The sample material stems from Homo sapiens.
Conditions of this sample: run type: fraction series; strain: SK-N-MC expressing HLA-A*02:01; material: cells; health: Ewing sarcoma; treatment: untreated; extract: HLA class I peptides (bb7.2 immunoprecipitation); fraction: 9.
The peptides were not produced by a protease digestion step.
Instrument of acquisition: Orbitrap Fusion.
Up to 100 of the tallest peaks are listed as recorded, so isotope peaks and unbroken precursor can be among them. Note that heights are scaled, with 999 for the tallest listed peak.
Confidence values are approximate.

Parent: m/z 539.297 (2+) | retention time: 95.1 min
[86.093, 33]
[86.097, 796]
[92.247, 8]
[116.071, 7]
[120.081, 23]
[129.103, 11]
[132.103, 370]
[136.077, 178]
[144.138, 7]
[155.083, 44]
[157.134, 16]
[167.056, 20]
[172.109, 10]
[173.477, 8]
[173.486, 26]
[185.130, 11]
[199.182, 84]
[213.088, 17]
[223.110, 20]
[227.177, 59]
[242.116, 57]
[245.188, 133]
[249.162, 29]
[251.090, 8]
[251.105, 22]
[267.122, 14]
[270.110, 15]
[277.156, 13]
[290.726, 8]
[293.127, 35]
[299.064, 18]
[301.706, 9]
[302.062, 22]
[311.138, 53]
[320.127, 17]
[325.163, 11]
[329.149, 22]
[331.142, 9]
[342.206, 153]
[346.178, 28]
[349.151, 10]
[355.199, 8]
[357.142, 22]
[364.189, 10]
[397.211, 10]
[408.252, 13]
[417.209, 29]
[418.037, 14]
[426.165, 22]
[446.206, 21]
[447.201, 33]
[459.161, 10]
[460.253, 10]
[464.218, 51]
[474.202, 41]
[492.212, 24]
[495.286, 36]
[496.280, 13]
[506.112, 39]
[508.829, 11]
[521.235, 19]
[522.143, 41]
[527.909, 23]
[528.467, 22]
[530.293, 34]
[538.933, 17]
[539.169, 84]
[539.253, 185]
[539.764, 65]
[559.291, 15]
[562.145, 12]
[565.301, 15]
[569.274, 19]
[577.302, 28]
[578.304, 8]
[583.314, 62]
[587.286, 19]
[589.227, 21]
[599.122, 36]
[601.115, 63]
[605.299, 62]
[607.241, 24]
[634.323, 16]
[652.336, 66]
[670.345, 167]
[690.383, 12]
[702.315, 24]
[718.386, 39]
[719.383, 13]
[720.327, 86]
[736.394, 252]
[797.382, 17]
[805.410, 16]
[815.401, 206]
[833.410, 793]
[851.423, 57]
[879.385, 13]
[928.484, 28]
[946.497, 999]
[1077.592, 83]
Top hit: LLDPGSSYLL (99%)
Mods: none
Chemical formula: C50H80N10O16
Calculated mass: 1076.5754 Da
Explained intensity: 76%
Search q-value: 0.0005
Protein's organism: Homo sapiens
Order not shown by the fragments: P4-G5
Identified fragments:
946.497 → b9
86.097 → immonium L/I
833.410 → b8
132.103 → y1
736.394 → y7
815.401 → b8-H2O
136.077 → immonium Y
670.345 → b7
342.206 → b3
245.188 → y2
199.182 → a2
1077.592 → precursor
652.336 → b7-H2O
605.299 → int PGSSYL
583.314 → b6
227.177 → b2
851.423 → y8
242.116 → int PGS
155.083 → int PG
718.386 → y7-H2O
495.286 → y4
530.293 → precursor-H2O++
249.162 → int YL-CO
346.178 → int SYL-H2O
928.484 → b9-H2O
492.212 → int PGSSY
329.149 → int PGSS
357.142 → int DPGS
251.105 → int SY
223.110 → int SY-CO
213.088 → int DP
805.410 → a8
270.110 → int DPG
565.301 → b6-H2O
496.280 → b5
277.156 → int YL
719.383 → y7-H2O iso1
408.252 → y3
364.189 → int SYL